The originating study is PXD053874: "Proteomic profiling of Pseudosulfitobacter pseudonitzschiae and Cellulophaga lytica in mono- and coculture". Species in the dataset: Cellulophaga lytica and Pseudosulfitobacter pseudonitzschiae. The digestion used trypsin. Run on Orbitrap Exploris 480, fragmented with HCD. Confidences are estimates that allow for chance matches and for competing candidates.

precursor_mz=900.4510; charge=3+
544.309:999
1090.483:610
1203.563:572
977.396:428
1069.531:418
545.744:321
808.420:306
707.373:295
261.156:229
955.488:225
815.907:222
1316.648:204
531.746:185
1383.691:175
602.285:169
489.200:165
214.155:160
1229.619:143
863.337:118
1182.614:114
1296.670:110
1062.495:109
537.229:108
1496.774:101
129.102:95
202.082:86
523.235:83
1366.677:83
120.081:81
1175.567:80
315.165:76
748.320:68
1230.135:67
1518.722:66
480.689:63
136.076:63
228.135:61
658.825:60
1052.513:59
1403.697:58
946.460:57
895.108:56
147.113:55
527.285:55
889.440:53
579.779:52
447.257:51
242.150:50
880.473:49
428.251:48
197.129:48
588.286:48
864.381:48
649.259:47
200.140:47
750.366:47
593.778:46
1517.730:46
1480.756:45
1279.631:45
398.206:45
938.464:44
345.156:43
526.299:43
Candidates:
#1 FDRDDVDNLLLSNLNFTYPSVNK | firm
Modifications: none | Elemental formula: C120H183N31O40 | Calculated mass: 2698.3239 Da | Mass error: +2.7 ppm | Explained intensity: 83% | Backbone bonds with an ion: 16 of 22 | Protein: Peptidoglycan-binding lysin domain protein (Celly_0224, F0RH21) | Location: 689-711 | Taxon: Cellulophaga lytica | Termini: one end was not made by the enzyme | Order not shown by the fragments: F1-D5, D7-N8, S20-V21
Interpreted peaks: 147.11 (y1), 261.16 (y2), 447.26 (y4), 544.31 (y5), 707.37 (y6), 808.42 (y7), 955.49 (y8), 1069.53 (y9), 1182.61 (y10), 1296.67 (y11), 1383.69 (y12), 1496.77 (y13), 649.26 (b5), 748.32 (b6), 977.40 (b8), 489.20 (b8^2), 1090.48 (b9), 545.74 (b9^2), 1203.56 (b10), 602.29 (b10^2), 1316.65 (b11), 658.83 (b11^2), 1517.73 (b13), 815.91 (b14^2), 946.46 (b16^2), 129.10 (y1-H2O), 526.30 (y5-H2O), 527.29 (y5-NH3), 938.46 (y8-NH3), 1052.51 (y9-NH3), 1279.63 (y11-NH3), 480.69 (b8-NH3^2), 537.23 (b9-NH3^2), 593.78 (b10-NH3^2), 750.37 (b13-H2O^2), 1175.57 (a10), 200.14 (internal-NL-CO), 202.08 (internal-SN), 228.14 (internal-NL), 315.17 (internal-LSN), 398.21 (internal-PSVN), 428.25 (internal-LLSN), 120.08 (imm F), 136.08 (imm Y), 1518.72 (b13+i)